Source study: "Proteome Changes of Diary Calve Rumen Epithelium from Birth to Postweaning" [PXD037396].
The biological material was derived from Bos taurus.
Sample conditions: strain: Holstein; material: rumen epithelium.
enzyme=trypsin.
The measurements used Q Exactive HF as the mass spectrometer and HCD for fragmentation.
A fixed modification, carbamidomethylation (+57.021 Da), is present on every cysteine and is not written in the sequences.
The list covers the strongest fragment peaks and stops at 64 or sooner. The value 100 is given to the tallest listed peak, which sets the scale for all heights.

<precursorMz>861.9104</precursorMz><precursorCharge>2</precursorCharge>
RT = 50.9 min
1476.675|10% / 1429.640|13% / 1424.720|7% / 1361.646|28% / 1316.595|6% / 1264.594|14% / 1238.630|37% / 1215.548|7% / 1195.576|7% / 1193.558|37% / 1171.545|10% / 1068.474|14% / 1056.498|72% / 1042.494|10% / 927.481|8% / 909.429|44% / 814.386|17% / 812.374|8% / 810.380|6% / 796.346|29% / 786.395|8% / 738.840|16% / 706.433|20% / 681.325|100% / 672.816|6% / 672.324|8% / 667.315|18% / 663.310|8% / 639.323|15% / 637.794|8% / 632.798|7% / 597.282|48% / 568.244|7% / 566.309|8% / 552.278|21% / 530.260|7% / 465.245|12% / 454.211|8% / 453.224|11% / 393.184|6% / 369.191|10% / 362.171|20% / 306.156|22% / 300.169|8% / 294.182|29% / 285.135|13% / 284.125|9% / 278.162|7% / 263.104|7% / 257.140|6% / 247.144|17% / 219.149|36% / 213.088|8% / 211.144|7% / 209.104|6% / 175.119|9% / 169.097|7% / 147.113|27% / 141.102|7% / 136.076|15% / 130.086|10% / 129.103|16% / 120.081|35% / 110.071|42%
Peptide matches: {"VFDPAHFLDESGNFK": "99%"}
Precursor mass error: +0.8 ppm
Intensity explained: 82%
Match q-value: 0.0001
Assignments: 147.113 = y1 | 294.182 = y2 | 465.245 = y4 | 552.278 = y5 | 681.325 = y6 | 796.346 = y7 | 909.429 = y8 | 1056.498 = y9 | 1193.558 = y10 | 597.282 = y10++ | 1264.594 = y11 | 632.798 = y11++ | 1361.646 = y12 | 1476.675 = y13 | 738.840 = y13++ | 812.374 = y14++ | 247.144 = b2 | 362.171 = b3 | 530.260 = b5 | 667.315 = b6 | 814.386 = b7 | 1042.494 = b9 | 1171.545 = b10 | 1429.640 = b13 | 129.103 = y1-H2O | 130.086 = y1-NH3 | 663.310 = y6-H2O | 672.324 = y12-H2O++ | 672.816 = y12-NH3++ | 219.149 = a2 | 639.323 = a6 | 786.395 = a7 | 141.102 = int. PA-CO | 169.097 = int. PA | 209.104 = int. AH | 213.088 = int. DP | 257.140 = int. HF-CO | 263.104 = int. FD | 284.125 = int. DPA | 285.135 = int. HF | 306.156 = int. PAH | 453.224 = int. PAHF | 566.309 = int. PAHFL | 110.071 = H immonium | 120.081 = F immonium